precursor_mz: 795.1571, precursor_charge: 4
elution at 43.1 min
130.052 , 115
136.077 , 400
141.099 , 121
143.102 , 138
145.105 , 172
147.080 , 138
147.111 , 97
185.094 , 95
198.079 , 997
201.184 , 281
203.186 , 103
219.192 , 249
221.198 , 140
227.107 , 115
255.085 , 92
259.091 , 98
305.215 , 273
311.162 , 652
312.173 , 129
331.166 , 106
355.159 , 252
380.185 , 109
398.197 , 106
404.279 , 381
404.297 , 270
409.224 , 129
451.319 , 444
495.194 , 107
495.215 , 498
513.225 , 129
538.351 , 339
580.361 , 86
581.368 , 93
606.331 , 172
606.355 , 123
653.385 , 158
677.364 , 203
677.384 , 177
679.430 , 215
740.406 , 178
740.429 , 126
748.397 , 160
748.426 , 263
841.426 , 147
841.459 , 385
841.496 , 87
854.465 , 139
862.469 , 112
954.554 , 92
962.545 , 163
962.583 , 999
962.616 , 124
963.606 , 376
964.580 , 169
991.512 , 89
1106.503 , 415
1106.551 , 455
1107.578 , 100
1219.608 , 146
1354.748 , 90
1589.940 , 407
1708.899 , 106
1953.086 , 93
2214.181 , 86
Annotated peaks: 451.32 (y1), 538.35 (y2), 653.39 (y3), 740.41 (y4), 841.46 (y5), 954.55 (y6), 1354.75 (y10), 1708.90 (y13), 404.28 (b1), 606.33 (b3), 677.38 (b4), 748.43 (b5), 862.47 (b6), 991.51 (b7), 1219.61 (b9), 136.08 (immonium Y), 305.22 (whole tag)
Interpretation: [iTRAQ8plex]-VSDAANEDLYSPEQLASEITSDSK[iTRAQ8plex]
Estimated confidence: confident, 99%
Other candidates: none
Mods: an iTRAQ 8-plex tag on the N-terminus and an iTRAQ 8-plex tag on K24 | Molecular formula: C121[13C]14H217N33[15N]2O52 | Mass error: +5.4 ppm | Share of listed intensity explained: 27% | Protein: Ketose-bisphosphate aldolase class-II family protein (DS421_19g645800, A0A6B9V6H0) | Species: Arachis hypogaea | Neutral mass: 3176.599 Da

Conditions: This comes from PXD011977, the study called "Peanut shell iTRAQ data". The sample under study is from Arachis hypogaea. Recorded for this sample: run type: fraction series; material: shell; extract: high-pH reversed-phase peptide fraction; itraq channels: mixed treatment conditions. The proteins underwent trypsin digestion. Acquisition was done on TripleTOF 5600.